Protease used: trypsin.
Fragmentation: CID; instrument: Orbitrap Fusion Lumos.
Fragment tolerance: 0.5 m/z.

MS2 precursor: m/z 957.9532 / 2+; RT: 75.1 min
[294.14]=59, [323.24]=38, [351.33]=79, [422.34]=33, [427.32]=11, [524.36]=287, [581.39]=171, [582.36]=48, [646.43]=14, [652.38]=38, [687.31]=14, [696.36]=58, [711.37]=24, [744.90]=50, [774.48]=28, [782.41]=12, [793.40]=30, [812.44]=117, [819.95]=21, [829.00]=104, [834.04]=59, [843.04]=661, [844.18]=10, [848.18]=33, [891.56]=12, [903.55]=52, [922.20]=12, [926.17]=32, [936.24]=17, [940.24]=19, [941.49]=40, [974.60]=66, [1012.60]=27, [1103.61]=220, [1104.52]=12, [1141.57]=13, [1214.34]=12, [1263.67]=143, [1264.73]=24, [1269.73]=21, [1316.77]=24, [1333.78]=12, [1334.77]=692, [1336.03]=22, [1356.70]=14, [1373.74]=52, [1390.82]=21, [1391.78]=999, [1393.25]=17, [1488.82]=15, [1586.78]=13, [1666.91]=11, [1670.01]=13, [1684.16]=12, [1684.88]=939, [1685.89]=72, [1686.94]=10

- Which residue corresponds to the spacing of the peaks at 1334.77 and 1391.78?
  The gap equals 57.01 and corresponds to glycine (G), which has a residue mass of 57.02.

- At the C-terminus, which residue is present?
  D, aspartate.

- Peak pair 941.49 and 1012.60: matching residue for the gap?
  Delta = 71.11; match: alanine (A) (residue mass 71.04).

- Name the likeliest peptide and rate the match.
  [+229.1629]-VTDTQEAEC[+57.0215]AGPPVPD
Probability: 99%

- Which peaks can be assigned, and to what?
  y4 427.32; y5 524.36; y6 581.39; y6 13C 582.36; b4 646.43; y7 652.38; b5 774.48; y8 812.44; b6 903.55; y9 941.49; b7 974.60; y10 1012.60; b8 1103.61; b8 13C 1104.52; b9 1263.67; b9 13C 1264.73; y12 1269.73; b10-H2O 1316.77; b10 1334.77; b11-H2O 1373.74; b11 1391.78; b12 1488.82; b14-H2O 1666.91; b14 1684.88; b14 13C 1685.89